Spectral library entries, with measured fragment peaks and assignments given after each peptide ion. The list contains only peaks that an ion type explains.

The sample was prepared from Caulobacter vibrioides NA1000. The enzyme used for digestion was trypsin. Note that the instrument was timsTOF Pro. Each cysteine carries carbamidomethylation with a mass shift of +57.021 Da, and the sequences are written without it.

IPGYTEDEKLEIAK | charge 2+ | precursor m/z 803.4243
(331.2311 1.1) y3
(403.2330 1.5) a4
(431.2266 1.1) b4
(460.2751 1.3) y4
(573.3616 1.2) y5
(698.3527 1.6) y12²⁺
(830.4961 1.0) y7
(945.5256 1.1) y8
(1074.5698 1.7) y9
(1175.6124 2.7) y10
(1275.6102 1.8) b11
(1338.6818 1.9) y11
(1388.6924 1.6) b12
(1459.7312 1.4) b13
(1474.7417 2.1) y13-H2O
(1492.7523 32.6) y13
(1605.8367 100.0) prec
Certainty: 99%

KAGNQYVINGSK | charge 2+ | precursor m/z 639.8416
(371.2053 2.2) b4
(405.2101 7.8) y4
(518.2903 3.9) y5
(644.3098 1.4) b6-H2O
(662.3237 2.0) b6
(761.3933 2.8) b7
(762.4081 3.6) y7-H2O
(763.3857 2.3) y7-NH3
(780.4282 3.3) y7
(874.4823 4.2) b8
(988.5109 1.8) b9
(1079.5483 6.6) y10
(1150.5784 3.9) y11
(1278.6798 100.0) prec
Certainty: 99%

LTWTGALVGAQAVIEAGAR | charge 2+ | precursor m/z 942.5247
(303.1781 16.5) y3
(374.2122 15.9) y4
(416.1960 27.2) internal-WTGA
(503.2497 31.9) y5
(602.3319 9.6) a6
(612.3167 14.2) b6-H2O
(616.3467 36.0) y6
(630.3284 51.8) b6
(698.3950 14.0) y7-NH3
(715.4133 25.4) y7
(725.3845 11.4) b7-H2O
(786.4441 29.1) y8
(914.5090 10.0) y9
(1042.5645 100.0) y11
Certainty: 99%

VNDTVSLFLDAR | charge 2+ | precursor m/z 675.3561
(246.1591 7.9) y2
(329.1411 50.8) b3
(361.1819 11.4) y3
(412.1780 30.0) b4-H2O
(430.1942 29.8) b4
(474.2661 40.8) y4
(621.3371 65.1) y5
(734.4194 14.6) y6
(821.4534 100.0) y7
(920.5172 36.2) y8
(1021.5718 24.6) y9
(1136.5946 16.7) y10
Certainty: 99%

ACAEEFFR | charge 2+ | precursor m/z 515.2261
(232.0716 4.3) b2
(259.0917 1.5) internal-EE
(303.1150 3.1) b3
(305.1604 5.3) y2-NH3
(322.1828 3.3) y2
(330.1274 1.9) internal-AEE
(361.1157 1.1) internal-CAE
(432.1527 1.3) b4
(452.2256 1.7) y3-NH3
(469.2560 16.0) y3
(580.2869 1.5) y4-H2O
(581.2695 1.0) y4-NH3
(598.2973 31.7) y4
(709.3301 7.8) y5-H2O
(710.3098 1.1) y5-NH3
(727.3395 45.1) y5
(780.3676 2.5) y6-H2O
(781.3552 2.0) y6-NH3
(798.3765 100.0) y6
(940.3978 4.0) y7-H2O
(958.4074 15.1) y7
Certainty: 99%

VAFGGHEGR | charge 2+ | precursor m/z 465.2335
(252.1107 1.7) internal-GGH
(306.6458 10.9) y6²⁺
(324.1291 2.2) internal-GHE
(333.1569 1.7) internal-AFGG
(343.1692 2.0) y3-H2O
(361.1836 13.8) y3
(371.1754 5.6) y7-H2O²⁺
(381.1500 2.4) internal-GGHE
(399.1804 4.7) internal-FGGH
(407.1885 1.3) y8-NH3²⁺
(481.2167 1.1) y4-NH3
(498.2397 17.6) y4
(538.2406 2.0) y5-NH3
(541.2884 2.2) a6
(555.2640 20.6) y5
(569.2837 1.6) b6
(594.2775 3.2) y6-H2O
(595.2585 7.3) y6-NH3
(612.2845 86.6) y6
(698.3260 2.7) b7
(742.3293 2.6) y7-NH3
(759.3543 100.0) y7
(830.3898 45.4) y8
(929.4563 4.4) prec
Certainty: 99%